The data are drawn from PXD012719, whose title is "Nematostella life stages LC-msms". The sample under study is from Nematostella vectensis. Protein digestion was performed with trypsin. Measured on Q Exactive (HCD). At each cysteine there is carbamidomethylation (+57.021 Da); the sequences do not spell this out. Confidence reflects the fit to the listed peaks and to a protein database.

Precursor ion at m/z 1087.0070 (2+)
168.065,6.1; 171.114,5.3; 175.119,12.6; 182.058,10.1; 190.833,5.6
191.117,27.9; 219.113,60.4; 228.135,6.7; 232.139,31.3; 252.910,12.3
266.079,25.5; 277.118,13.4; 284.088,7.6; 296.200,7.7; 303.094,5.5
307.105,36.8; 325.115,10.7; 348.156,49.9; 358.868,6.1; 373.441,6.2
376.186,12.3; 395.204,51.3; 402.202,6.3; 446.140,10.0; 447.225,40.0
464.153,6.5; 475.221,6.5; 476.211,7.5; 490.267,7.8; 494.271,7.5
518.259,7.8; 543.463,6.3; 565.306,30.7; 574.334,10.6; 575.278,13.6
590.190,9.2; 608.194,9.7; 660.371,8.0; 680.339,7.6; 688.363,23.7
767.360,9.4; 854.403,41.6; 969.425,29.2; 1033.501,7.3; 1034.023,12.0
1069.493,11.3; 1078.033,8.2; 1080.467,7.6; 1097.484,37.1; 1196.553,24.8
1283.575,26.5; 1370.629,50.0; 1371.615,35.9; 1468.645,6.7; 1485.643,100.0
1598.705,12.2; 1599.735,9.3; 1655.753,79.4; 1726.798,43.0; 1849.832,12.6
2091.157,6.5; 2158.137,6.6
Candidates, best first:
* AFEVAGIDSSVQDSSDAVYGR [near certain]
Elemental formula: C92H141N25O36
Precursor error: +1.1 ppm
Explained intensity: 73%
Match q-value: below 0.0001
Order not shown by the fragments: A1-F2
Fragment assignments:
VA internal	171.114
y1	175.119
a2	191.117
b2	219.113
VQ internal	228.135
y2	232.139
FE internal	277.118
b3	348.156
FEV internal	376.186
y3	395.204
b4	447.225
a5	490.267
y4	494.271
b5	518.259
y5	565.306
b6	575.278
a7	660.371
y6	680.339
b7	688.363
y7	767.360
y8	854.403
y9	969.425
y10-NH3	1080.467
y10	1097.484
y11	1196.553
y12	1283.575
y13	1370.629
y14-NH3	1468.645
y14	1485.643
y15	1598.705
y16	1655.753
y17	1726.798